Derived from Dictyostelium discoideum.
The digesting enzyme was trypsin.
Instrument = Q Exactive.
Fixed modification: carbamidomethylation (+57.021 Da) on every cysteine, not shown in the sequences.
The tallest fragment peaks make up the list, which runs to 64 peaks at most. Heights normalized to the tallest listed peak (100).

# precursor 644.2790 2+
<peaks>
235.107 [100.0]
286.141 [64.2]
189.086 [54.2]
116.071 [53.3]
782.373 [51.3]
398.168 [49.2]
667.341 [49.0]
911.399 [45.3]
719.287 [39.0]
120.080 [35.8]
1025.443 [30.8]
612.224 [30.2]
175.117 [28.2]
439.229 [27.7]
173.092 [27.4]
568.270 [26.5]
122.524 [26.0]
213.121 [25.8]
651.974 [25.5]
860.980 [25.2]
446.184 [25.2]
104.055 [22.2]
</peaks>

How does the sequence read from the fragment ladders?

The neutral mass is 1286.543 Da for the 2+ precursor at m/z 644.2790.

For the y series, read from the C-terminus and start from water plus a proton (19.018):
y1 175.117: +156.099 = R
y3 439.229: +264.112 = a gap consistent with T + Y
y4 568.270: +129.041 = E
y5 667.341: +99.071 = V
y6 782.373: +115.032 = D
y7 911.399: +129.026 = E
y8 1025.443: +114.044 = N
Subtract the last y ion from the whole peptide (MH+): 262.11 = a gap consistent with D + F

Combined: [gap 262.11]NEDVE[gap 264.112]R. These steps give only the mass of each gap.

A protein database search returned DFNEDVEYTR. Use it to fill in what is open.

- DF: calculated 262.095, observed 262.11
- YT: calculated 264.111, observed 264.112
The whole peptide comes to 1286.542 Da, against 1286.543 measured.

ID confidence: 99%
Identified fragments:
  175.117 y1
  439.229 y3
  568.270 y4
  667.341 y5
  782.373 y6
  911.399 y7
  1025.443 y8
  235.107 a2
  120.080 imm. F